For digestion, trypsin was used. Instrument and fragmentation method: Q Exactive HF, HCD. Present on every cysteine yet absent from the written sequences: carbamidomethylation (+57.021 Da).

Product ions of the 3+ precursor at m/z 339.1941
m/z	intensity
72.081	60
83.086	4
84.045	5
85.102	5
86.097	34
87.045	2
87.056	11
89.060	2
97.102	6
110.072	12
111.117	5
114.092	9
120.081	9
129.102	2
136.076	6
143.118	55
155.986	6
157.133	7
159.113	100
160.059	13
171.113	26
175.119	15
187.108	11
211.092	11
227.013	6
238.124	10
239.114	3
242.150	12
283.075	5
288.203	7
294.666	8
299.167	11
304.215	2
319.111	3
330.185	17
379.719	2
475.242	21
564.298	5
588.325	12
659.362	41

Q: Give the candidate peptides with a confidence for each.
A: SVAVAIHYR [99%]

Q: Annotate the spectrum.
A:
- imm. V, 72.081
- imm. L/I, 86.097
- imm. H, 110.072
- imm. Y, 136.076
- VA-CO internal, 143.118
- a2, 159.113
- VA internal, 171.113
- y1, 175.119
- b2, 187.108
- y3²⁺, 238.124
- AVA internal, 242.150
- y4²⁺, 294.666
- y5²⁺, 330.185
- y6²⁺, 379.719
- y3, 475.242
- y4, 588.325
- y5, 659.362